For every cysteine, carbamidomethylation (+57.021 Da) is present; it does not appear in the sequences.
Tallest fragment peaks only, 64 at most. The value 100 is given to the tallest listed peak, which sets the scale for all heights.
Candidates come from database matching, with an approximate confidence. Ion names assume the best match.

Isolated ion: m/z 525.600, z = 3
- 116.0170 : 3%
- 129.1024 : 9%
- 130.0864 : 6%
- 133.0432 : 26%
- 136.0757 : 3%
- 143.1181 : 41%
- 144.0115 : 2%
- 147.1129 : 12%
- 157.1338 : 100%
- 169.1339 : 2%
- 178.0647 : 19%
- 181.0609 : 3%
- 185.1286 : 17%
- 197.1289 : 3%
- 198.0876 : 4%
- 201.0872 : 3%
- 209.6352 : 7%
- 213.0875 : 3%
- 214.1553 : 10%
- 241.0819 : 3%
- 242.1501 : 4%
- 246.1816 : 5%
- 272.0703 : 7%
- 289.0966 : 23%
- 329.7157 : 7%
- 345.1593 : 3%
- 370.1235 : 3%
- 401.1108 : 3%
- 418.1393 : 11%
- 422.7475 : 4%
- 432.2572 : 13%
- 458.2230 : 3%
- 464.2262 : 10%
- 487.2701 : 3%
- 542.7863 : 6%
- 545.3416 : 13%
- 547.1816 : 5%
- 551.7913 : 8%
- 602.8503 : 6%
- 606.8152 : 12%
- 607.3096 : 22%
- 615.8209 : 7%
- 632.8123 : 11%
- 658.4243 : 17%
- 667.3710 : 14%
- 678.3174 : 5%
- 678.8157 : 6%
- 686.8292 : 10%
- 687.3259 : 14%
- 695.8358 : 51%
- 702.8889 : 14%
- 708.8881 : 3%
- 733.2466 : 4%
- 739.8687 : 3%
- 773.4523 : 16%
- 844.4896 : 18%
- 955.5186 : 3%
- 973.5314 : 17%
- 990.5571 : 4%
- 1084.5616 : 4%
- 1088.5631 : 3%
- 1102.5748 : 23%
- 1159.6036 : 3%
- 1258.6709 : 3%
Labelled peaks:
147.1129  y1
432.2572  y3
545.3416  y4
658.4243  y5
329.7157  y5^2+
773.4523  y6
844.4896  y7
422.7475  y7^2+
973.5314  y8
487.2701  y8^2+
1102.5748  y9
551.7913  y9^2+
615.8209  y10^2+
695.8358  y11^2+
464.2262  y11^3+
185.1286  b2
345.1593  b3
129.1024  y1-18
130.0864  y1-17
955.5186  y8-18
1084.5616  y9-18
542.7863  y9-18^2+
606.8152  y10-18^2+
607.3096  y10-17^2+
686.8292  y11-18^2+
687.3259  y11-17^2+
157.1338  a2
201.0872  internal-EA
289.0966  internal-CQ
418.1393  internal-CQE
547.1816  internal-CQEE
133.0432  C(cam) immonium
Peptide call: AICQEEADLIREK 99%
PTMs: only the fixed ones; Explained intensity: 71%; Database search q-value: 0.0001; From protein: N(1)-aminopropylagmatine ureohydrolase (speB1, P72703); Position in protein: 182-194; Protein's organism: Synechocystis sp.; Precursor neutral mass: 1573.778 Da; Stretches of unproven order: A1-I2, R11-E12

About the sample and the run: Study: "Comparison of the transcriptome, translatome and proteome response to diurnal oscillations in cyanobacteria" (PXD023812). The sample analysed here came from Synechocystis sp. PCC 6803 substr. GT-I. Recorded for this sample: strain: PCC 6803 substrain GT-I; material: cells; medium: BG-11; setting: turbidostat photobioreactor, artificial day-night light regime, 7% CO2. Proteolysis: trypsin. Which instrument and fragmentation? Q Exactive HF and HCD.